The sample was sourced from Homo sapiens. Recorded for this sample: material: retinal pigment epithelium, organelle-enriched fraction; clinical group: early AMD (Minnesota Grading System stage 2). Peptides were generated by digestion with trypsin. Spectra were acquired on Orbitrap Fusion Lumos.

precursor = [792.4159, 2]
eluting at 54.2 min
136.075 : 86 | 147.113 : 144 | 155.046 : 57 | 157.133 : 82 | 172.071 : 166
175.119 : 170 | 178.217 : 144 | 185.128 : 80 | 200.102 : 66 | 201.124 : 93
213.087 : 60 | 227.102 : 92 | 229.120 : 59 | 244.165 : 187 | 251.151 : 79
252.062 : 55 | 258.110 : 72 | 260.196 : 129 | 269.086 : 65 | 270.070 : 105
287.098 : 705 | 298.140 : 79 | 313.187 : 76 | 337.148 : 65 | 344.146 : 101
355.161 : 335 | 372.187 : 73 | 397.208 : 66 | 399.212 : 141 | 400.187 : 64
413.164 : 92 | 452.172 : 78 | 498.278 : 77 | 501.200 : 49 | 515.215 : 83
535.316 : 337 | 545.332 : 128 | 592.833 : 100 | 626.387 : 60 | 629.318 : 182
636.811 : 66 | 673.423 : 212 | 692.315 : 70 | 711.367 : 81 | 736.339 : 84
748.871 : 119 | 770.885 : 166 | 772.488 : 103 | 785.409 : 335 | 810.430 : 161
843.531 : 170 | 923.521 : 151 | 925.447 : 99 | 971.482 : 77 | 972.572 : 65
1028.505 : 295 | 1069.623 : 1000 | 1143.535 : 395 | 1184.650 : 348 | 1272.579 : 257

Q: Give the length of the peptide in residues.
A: Residues: 15.

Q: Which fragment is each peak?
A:
ion	m/z
y1 +K	147.113
y2 +L	260.196
y5 +GEV	545.332
y6 +K	673.423
y7 +V	772.488
y8 +A	843.531
y9 +E	972.572
y10 +P	1069.623
y10 2+	535.316
y11 +D	1184.650
y11 2+	592.833
b2 +GN	172.071
b3 +D	287.098
b4 +I	400.187
b5 +D	515.215
b2-NH3	155.046
b3-H2O	269.086
b3-NH3	270.070
a4	372.187
int. DI-CO	201.124
int. DP	213.087
int. PE	227.102
int. DI	229.120
int. PEA	298.140
int. DID	344.146
int. PEAV	397.208
int. DPEA	413.164

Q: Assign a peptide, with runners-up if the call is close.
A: GNDIDPEAVKGEVLK, almost certain

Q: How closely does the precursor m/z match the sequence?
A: A theoretical m/z of 792.4174 puts the error at -1.9 ppm.

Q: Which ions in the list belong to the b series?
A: b2, b3, b4 and b5.